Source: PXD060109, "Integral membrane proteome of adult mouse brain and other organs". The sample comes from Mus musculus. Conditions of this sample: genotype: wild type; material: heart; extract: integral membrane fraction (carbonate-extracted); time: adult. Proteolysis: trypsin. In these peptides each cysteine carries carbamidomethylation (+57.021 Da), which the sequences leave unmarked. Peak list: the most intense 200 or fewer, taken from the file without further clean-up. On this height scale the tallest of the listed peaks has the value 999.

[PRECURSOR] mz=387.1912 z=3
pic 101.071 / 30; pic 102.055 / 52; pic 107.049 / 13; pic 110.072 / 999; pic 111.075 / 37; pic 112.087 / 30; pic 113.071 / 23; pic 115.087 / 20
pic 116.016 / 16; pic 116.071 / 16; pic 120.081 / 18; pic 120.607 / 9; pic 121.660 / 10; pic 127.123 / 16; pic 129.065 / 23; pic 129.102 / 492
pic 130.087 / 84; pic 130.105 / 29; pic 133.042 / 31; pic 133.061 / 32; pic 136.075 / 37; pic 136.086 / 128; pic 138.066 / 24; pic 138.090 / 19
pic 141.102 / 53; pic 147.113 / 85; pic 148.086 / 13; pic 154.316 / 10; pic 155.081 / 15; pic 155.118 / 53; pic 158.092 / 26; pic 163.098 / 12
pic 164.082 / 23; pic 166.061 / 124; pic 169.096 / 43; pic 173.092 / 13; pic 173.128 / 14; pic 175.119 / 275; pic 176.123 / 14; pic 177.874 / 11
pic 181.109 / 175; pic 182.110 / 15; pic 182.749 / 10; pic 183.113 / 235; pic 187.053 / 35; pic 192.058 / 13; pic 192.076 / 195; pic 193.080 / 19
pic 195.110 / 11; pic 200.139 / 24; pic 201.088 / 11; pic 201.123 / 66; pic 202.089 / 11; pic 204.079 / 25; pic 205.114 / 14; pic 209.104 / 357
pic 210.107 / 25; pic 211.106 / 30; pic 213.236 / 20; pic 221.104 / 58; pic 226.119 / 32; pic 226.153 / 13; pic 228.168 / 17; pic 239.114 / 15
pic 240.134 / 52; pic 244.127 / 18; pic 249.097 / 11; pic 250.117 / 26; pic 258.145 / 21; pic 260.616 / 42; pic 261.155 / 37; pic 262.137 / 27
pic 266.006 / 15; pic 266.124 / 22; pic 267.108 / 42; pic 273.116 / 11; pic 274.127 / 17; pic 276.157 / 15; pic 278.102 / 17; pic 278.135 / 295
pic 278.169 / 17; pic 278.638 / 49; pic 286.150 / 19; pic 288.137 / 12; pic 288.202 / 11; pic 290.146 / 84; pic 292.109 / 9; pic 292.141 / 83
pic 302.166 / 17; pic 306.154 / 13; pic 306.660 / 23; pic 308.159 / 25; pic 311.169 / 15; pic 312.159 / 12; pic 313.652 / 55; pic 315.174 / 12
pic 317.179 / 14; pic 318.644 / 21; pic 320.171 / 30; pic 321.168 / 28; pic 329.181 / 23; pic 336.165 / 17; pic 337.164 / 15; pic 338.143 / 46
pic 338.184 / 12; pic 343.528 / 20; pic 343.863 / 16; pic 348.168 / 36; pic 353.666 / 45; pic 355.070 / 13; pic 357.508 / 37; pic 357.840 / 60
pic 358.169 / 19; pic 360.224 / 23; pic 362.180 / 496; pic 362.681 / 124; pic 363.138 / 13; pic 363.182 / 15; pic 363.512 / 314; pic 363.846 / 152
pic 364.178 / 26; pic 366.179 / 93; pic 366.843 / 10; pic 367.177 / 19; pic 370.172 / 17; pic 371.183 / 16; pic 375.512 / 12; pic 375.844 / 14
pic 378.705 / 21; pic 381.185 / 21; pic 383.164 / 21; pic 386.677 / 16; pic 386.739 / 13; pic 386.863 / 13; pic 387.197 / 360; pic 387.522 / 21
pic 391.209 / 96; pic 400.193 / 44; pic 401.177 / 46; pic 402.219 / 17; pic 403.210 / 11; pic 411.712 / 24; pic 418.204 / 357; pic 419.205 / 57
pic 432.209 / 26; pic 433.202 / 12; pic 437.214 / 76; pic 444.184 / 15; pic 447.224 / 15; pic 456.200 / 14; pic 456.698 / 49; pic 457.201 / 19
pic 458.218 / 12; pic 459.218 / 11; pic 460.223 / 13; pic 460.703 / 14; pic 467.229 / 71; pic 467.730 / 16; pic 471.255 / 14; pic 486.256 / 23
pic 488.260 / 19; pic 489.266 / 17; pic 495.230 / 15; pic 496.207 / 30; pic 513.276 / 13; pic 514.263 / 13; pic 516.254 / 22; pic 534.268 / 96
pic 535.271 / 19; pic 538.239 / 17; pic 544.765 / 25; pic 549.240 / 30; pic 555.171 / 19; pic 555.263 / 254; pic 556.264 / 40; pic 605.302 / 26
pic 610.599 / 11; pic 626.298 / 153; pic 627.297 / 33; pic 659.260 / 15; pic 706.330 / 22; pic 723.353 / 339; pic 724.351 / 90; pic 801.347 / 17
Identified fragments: 175.119 y1, 290.146 y2, 418.204 y3, 555.263 y4, 278.135 y4 2+, 626.298 y5, 313.652 y5 2+, 723.353 y6, 362.180 y6 2+, 411.712 y7 2+, 544.765 y9 2+, 363.512 y9 3+, 209.104 b2, 338.143 b3, 437.214 b4, 534.268 b5, 605.302 b6, 158.092 y1-NH3, 273.116 y2-NH3, 400.193 y3-H2O, 401.177 y3-NH3, 538.239 y4-NH3, 706.330 y6-NH3, 353.666 y6-NH3 2+, 467.229 y8-H2O 2+, 516.254 b5-H2O, 181.109 a2, 381.185 parent-H2O 3+, 141.102 PA-CO internal, 169.096 PA internal, 239.114 HT(fo)-CO internal, 249.097 HT(fo)-H2O internal, 266.124 HQ internal, 267.108 HT(fo) internal, 306.154 PAH internal, 337.164 AHQ internal, 348.168 HT(fo)V-H2O internal, 366.179 HT(fo)V internal, 549.240 PAHQD internal, 101.071 Imm-Q, 110.072 Imm-H, 112.087 Imm-R-NH3, 111.075 Imm-H iso1, 176.123 y1 iso1, 182.110 a2 iso1, 210.107 b2 iso1, 278.638 y4 2+ iso1, 362.681 y6 2+ iso1, 363.182 y6 2+ iso2, 363.846 y9 3+ iso1, 364.178 y9 3+ iso2, 419.205 y3 iso1, 467.730 y8-H2O 2+ iso1, 535.271 b5 iso1, 556.264 y4 iso1, 627.297 y5 iso1, 724.351 y6 iso1
Proposed peptide: AHT(fo)VPAHQDR
ID confidence: 90%
Calculated monoisotopic mass: 1158.5530 Da
Precursor error: -1.1 ppm
Share of listed intensity explained: 58%
Backbone bonds with an ion: 9 of 9
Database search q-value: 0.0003
Source protein: Holocytochrome c-type synthase (Hccs, P53702)
Precursor neutral mass: 1158.552 Da
Residues the ladder does not order: none